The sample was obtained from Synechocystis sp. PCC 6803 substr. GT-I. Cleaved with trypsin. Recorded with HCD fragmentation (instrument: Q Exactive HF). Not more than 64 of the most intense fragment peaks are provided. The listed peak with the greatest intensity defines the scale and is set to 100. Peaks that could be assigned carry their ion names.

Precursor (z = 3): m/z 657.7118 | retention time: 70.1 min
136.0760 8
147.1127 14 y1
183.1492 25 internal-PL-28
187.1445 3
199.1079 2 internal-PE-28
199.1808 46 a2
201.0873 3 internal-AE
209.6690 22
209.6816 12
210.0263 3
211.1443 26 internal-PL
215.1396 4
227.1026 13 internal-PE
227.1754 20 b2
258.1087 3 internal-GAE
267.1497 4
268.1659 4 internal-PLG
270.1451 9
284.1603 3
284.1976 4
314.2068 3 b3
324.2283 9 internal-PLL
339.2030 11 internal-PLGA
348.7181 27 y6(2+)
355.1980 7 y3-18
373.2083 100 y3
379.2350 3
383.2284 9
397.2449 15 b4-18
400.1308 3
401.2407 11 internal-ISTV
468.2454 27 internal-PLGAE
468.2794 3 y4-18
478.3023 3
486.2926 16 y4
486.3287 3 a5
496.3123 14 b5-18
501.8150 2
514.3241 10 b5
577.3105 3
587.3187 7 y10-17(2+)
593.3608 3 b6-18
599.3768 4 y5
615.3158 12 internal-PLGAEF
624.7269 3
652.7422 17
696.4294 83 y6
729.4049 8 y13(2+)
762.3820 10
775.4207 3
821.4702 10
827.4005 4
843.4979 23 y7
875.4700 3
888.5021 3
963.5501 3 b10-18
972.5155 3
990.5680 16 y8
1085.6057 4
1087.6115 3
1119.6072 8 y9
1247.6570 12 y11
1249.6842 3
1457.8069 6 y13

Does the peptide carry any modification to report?
No modification to report.

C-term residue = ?
K = lysine.

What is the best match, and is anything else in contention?
IISTVPLGAEFFPLLPEK - 99%

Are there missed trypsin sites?
Zero.

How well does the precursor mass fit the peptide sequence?
The computed m/z is 657.7116; the error is therefore +0.4 ppm.

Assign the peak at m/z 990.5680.
m/z 990.5680 is assigned as y8, that is, the last 8 residues (FFPLLPEK), charge 1+.

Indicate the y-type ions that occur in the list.
y1, y3, y4, y5, y6, y7, y8, y9, y11 and y13.